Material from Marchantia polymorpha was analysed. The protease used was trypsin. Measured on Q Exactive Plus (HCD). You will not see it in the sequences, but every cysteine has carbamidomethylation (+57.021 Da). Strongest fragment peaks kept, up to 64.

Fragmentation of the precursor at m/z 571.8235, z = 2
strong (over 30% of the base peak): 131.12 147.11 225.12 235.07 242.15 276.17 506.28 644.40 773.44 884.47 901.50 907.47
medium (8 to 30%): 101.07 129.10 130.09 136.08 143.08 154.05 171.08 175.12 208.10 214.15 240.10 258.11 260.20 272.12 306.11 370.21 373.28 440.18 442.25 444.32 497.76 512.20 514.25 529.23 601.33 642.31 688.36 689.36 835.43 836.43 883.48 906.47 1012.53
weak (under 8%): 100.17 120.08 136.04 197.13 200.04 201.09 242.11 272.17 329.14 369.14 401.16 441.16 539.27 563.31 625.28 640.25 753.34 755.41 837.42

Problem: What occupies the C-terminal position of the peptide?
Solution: Lysine (K)

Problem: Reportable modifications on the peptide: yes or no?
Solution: No, none.

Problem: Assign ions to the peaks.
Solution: 147.11: y1 +K, 260.20: y2 +I, 373.28: y3 +I, 444.32: y4 +A, 644.40: y6 +AE, 773.44: y7 +E, 901.50: y8 +Q, 242.15: b2 +LQ, 370.21: b3 +Q, 129.10: y1-H2O, 130.09: y1-NH3, 883.48: y8-H2O, 884.47: y8-NH3, 442.25: y8-H2O++, 1012.53: y9-NH3, 506.28: y9-H2O++, 225.12: b2-NH3, 753.34: b7-NH3, 214.15: a2, 563.31: prec-NH3++, 201.09: internal-EA, 240.10: internal-QE-H2O, 258.11: internal-QE, 272.12: internal-AEA, 329.14: internal-QEA, 401.16: internal-EAEA, 101.07: imm. Q

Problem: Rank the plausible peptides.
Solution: LQQEAEAIIK
P(correct): 0.99